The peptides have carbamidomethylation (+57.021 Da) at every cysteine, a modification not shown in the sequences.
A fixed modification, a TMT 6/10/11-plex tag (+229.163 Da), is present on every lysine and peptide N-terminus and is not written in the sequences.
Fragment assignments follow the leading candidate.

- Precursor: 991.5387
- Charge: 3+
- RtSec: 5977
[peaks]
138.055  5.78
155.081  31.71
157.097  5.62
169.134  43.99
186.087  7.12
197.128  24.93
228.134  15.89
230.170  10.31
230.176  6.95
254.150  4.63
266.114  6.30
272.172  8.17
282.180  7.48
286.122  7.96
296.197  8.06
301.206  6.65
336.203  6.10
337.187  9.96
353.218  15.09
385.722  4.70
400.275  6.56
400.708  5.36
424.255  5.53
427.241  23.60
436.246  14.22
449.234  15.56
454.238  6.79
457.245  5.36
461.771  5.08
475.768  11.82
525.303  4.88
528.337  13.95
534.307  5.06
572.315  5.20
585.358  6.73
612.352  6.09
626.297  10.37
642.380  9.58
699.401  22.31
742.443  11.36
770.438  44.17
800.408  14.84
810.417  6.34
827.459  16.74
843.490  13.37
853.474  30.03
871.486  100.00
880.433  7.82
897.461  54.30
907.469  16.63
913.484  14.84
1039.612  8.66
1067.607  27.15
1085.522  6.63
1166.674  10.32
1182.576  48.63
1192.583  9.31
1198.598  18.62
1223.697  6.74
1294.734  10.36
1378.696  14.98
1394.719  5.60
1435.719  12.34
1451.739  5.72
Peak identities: PG internal 155.08, VG internal 157.10, PV-CO internal 169.13, QG internal 186.09, PV internal 197.13, VQ internal 228.13, whole tag 230.17, VPG internal 254.15, y2 272.17, PGM internal 286.12, PVV internal 296.20, b1 301.21, PVVG internal 353.22, b2 400.28, y7++ 400.71, PVVGA internal 424.26, y8++ 449.23, y4-NH3 454.24, b3 528.34, y5 572.32, b4 585.36, PPMTQA internal 626.30, b5 642.38, b6 699.40, a7 742.44, b7 770.44, y7 800.41, a8 843.49, b8-H2O 853.47, b8 871.49, y8-NH3 880.43, y8 897.46, a10 1039.61, b10 1067.61, y10 1085.52, b11 1166.67, y11 1182.58, b12 1223.70, b13 1294.73
First choice: AVQGGGATPVVGAVQGP(ox)VPGMPPMTQAPR
Certainty: medium
Runners-up: AVQGGGATPVVGAVQGPVP(ox)GMPPMTQAPR, very low
The site of the modification is ambiguous.
Precursor neutral mass: 2971.594 Da

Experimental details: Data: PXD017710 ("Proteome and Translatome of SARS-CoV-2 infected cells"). Taxonomy: Homo sapiens. Experimental condition: run type: fraction series; material: cells; fraction: 7. Cleavage enzyme: trypsin. The measurements used Q Exactive HF as the mass spectrometer and HCD for fragmentation.